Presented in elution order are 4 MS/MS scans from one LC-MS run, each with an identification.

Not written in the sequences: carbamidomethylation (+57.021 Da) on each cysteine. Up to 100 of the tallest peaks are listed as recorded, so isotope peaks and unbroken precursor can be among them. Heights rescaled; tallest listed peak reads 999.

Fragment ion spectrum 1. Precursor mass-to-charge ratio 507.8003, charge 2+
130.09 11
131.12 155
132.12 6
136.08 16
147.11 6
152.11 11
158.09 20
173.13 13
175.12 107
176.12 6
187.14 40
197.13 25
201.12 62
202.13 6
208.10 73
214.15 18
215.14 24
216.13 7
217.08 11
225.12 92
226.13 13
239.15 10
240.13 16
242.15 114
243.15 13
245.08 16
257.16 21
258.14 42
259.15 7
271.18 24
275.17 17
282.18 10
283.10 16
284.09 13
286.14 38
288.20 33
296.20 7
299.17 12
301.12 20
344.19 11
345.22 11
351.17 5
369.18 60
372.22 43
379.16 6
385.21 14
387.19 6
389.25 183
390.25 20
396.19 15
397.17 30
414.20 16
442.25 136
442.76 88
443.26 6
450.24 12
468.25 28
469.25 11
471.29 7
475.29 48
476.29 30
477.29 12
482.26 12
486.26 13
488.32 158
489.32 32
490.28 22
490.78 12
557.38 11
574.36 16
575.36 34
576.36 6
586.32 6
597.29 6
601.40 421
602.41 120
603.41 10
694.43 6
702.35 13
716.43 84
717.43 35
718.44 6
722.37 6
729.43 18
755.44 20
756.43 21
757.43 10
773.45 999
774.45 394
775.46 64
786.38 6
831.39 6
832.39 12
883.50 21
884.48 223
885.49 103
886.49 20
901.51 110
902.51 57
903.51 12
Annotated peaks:
* 175.12 = y_1+
* 288.20 = y_2+
* 389.25 = y_3+
* 488.32 = y_4+
* 601.40 = y_5+
* 716.43 = y_6+
* 773.45 = y_7+
* 901.51 = y_8+
* 242.15 = b_2+
* 299.17 = b_3+
* 414.20 = b_4+
* 158.09 = y_1-NH3+
* 372.22 = y_3-NH3+
* 471.29 = y_4-NH3+
* 755.44 = y_7-H2O+
* 756.43 = y_7-NH3+
* 883.50 = y_8-H2O+
* 884.48 = y_8-NH3+
* 442.25 = y_8-H2O++
* 225.12 = b_2-NH3+
* 396.19 = b_4-H2O+
* 397.17 = b_4-NH3+
* 214.15 = a_2+
* 271.18 = a_3+
* 173.13 = internal VT-CO
* 187.14 = internal TI-CO
* 197.13 = internal TI-H2O
* 201.12 = internal VT
* 215.14 = internal TI
* 286.14 = internal GDL
* 301.12 = internal QGD
* 385.21 = internal GDLV
* 176.12 = y_1+ isotope
* 202.13 = internal VT isotope
* 226.13 = b_2-NH3+ isotope
* 243.15 = b_2+ isotope
* 390.25 = y_3+ isotope
* 442.76 = y_8-H2O++ isotope
* 443.26 = y_8-H2O++ 2nd isotope
* 489.32 = y_4+ isotope
* 602.41 = y_5+ isotope
* 603.41 = y_5+ 2nd isotope
* 717.43 = y_6+ isotope
* 718.44 = y_6+ 2nd isotope
* 757.43 = y_7-NH3+ isotope
* 774.45 = y_7+ isotope
* 775.46 = y_7+ 2nd isotope
* 885.49 = y_8-NH3+ isotope
* 886.49 = y_8-NH3+ 2nd isotope
* 902.51 = y_8+ isotope
* 903.51 = y_8+ 2nd isotope
Potential peptides:
#1 LQGDLVTIR | 99%
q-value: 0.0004 | Protein match: Titin (Ttn, A2ASS6) | Position in protein: 30841-30849 | Organism: Mus musculus

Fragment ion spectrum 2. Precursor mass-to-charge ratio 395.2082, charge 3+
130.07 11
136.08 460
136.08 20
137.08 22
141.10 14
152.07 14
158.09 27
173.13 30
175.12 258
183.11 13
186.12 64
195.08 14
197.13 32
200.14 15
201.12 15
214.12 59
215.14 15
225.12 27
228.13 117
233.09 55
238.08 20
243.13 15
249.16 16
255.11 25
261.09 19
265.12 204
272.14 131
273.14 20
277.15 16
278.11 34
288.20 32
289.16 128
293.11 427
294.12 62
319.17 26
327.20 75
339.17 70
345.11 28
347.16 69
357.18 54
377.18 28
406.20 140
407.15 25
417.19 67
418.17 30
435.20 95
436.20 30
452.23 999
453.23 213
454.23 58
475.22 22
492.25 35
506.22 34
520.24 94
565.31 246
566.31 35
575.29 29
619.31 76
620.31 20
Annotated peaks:
* 175.12 = y_1+
* 289.16 = y_2+
* 452.23 = y_3+
* 565.31 = y_4+
* 293.11 = b_2+
* 406.20 = b_3+
* 520.24 = b_4+
* 619.31 = b_5+
* 158.09 = y_1-NH3+
* 272.14 = y_2-NH3+
* 435.20 = y_3-NH3+
* 265.12 = a_2+
* 492.25 = a_4+
* 186.12 = internal NV-CO
* 200.14 = internal IN-CO
* 214.12 = internal NV
* 215.14 = internal EI-CO
* 225.12 = internal EI-H2O
* 228.13 = internal IN
* 243.13 = internal EI
* 249.16 = internal LY-CO
* 277.15 = internal LY
* 278.11 = internal YN
* 327.20 = internal INV
* 339.17 = internal EIN-H2O
* 357.18 = internal EIN
* 136.08 = imm. Y
* 137.08 = imm. Y isotope
* 273.14 = y_2-NH3+ isotope
* 294.12 = b_2+ isotope
* 436.20 = y_3-NH3+ isotope
* 453.23 = y_3+ isotope
* 454.23 = y_3+ 2nd isotope
* 566.31 = y_4+ isotope
* 620.31 = b_5+ isotope
Potential peptides:
#1 YEINVLYNR | 99%
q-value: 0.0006 | Protein match: Troponin T, slow skeletal muscle (Tnnt1, O88346) | Position in protein: 233-241 | Organism: Mus musculus

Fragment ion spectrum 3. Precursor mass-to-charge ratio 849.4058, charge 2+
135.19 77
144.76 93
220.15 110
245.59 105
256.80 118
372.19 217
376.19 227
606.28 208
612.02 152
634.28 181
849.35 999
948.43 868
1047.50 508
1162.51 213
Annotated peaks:
* 606.28 = y_6+
* 948.43 = y_9+
* 1047.50 = y_10+
* 1162.51 = y_11+
* 372.19 = b_3-NH3+
* 634.28 = b_5-NH3+
* 376.19 = internal IFD
Potential peptides:
#1 QFIFDVVNEGGESEK | 90%
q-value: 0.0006 | Protein match: Ryanodine receptor 1 (Ryr1, E9PZQ0) | Position in protein: 4219-4233 | Organism: Mus musculus

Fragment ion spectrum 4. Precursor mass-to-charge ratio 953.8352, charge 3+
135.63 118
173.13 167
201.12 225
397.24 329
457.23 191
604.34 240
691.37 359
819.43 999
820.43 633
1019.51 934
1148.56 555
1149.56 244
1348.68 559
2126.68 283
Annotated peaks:
* 604.34 = y_6+
* 691.37 = y_7+
* 819.43 = y_9+
* 1019.51 = y_11+
* 1148.56 = y_12+
* 1348.68 = y_14+
* 201.12 = b_2+
* 397.24 = b_4-H2O+
* 173.13 = a_2+
* 820.43 = y_9+ isotope
* 1149.56 = y_12+ isotope
Potential peptides:
#1 SLTILGLTLEDAGQVTVEAEGASSSAALR | 90%
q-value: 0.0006 | Protein match: Obscurin (Obscn, A2AAJ9) | Position in protein: 2387-2415 | Organism: Mus musculus

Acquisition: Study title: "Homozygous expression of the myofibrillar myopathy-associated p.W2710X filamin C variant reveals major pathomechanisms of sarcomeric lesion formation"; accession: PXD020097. Species sampled: Mus musculus. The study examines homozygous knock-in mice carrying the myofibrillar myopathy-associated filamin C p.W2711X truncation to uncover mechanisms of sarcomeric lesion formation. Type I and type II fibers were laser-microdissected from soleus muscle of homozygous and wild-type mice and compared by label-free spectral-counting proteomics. Experimental condition: material: soleus muscle fiber sarcoplasm, laser-microdissected; extract: tryptic digest. The digesting enzyme was trypsin. Note that the instrument was Q Exactive.